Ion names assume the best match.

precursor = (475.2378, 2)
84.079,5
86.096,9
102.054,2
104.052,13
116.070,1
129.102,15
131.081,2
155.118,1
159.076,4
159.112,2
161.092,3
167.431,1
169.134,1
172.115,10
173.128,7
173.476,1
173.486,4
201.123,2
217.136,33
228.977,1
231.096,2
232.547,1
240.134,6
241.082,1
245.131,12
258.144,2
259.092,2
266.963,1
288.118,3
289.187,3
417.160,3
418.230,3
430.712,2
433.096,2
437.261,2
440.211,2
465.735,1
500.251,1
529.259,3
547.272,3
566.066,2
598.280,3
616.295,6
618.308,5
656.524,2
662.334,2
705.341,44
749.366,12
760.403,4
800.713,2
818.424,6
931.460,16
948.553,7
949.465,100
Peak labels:
  161.092 y2 +AA
  289.187 y3 +K
  418.230 y4 +E
  547.272 y5 +E
  618.308 y6 +A
  705.341 y7 +S
  818.424 y8 +L
  245.131 b2 +ML
  430.712 b8^2
  529.259 y5-H2O
  217.136 a2
  949.465 p
  288.118 SAE internal
  417.160 SAEE internal
  84.079 imm. K-NH3
  86.096 imm. L/I
  102.054 imm. E
  104.052 imm. M
Ranking: {"MLSAEEKAA": "very strong"}
Chemical formula: C39H68N10O15S
Calculated monoisotopic mass: 948.4586 Da
Precursor error: +2.5 ppm
Intensity explained: 66%
Protein match: Hemoglobin fetal subunit beta (P02081)
Order taken from the database: none

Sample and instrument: In terms of species, the sample is from Homo sapiens. Sample details: run type: fraction series; strain: SK-N-MC expressing HLA-A*02:01; material: cells; health: Ewing sarcoma; treatment: untreated; extract: HLA class I peptides (bb7.2 immunoprecipitation); fraction: 10. No digest: the peptides were measured without adding a protease. The mass spectrometer used for acquisition was Orbitrap Fusion.